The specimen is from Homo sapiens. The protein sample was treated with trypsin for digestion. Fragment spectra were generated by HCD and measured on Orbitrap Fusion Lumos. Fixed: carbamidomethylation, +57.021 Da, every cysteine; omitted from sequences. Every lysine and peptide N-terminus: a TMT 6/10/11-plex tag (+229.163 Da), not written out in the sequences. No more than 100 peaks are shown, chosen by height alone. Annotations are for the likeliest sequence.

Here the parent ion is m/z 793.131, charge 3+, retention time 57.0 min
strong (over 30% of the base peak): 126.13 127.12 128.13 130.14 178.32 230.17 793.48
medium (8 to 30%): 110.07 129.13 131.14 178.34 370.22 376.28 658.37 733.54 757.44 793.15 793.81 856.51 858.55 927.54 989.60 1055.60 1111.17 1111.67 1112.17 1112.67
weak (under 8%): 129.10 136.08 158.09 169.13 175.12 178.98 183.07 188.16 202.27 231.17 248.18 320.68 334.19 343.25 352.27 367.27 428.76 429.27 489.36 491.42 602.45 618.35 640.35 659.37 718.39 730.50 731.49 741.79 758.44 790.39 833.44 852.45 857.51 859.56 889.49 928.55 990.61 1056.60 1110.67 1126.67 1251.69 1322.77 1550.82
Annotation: 376.28 -> y1 | 489.36 -> y2 | 602.45 -> y3 | 730.50 -> y4 | 858.55 -> y5 | 989.60 -> y6 | 1126.67 -> y7 | 1322.77 -> y9 | 429.27 -> b3 | 658.37 -> b5 | 757.44 -> b6 | 856.51 -> b7 | 927.54 -> b8 | 1055.60 -> b9 | 640.35 -> b5-H2O | 334.19 -> internal PVH | 110.07 -> Imm-H | 230.17 -> cleaved tag | 126.13 -> reporter ion | 127.12 -> reporter ion | 128.13 -> reporter ion | 129.13 -> reporter ion | 130.14 -> reporter ion | 131.14 -> reporter ion | 231.17 -> cleaved tag M+1 | 659.37 -> b5 M+1 | 758.44 -> b6 M+1 | 857.51 -> b7 M+1 | 859.56 -> y5 M+1 | 928.55 -> b8 M+1 | 990.61 -> y6 M+1 | 1056.60 -> b9 M+1
Suggested sequence: AAGQTVVAQPVHMQQLLK
Confidence: 99%
Alternative assignments: none
PTMs: only the fixed ones
Theoretical neutral mass: 2376.3717 Da
Matched intensity: 55%
Cleavages seen: 13 of 17
Species: Homo sapiens
Residues the ladder does not order: A1-G3, Q4-T5, P10-V11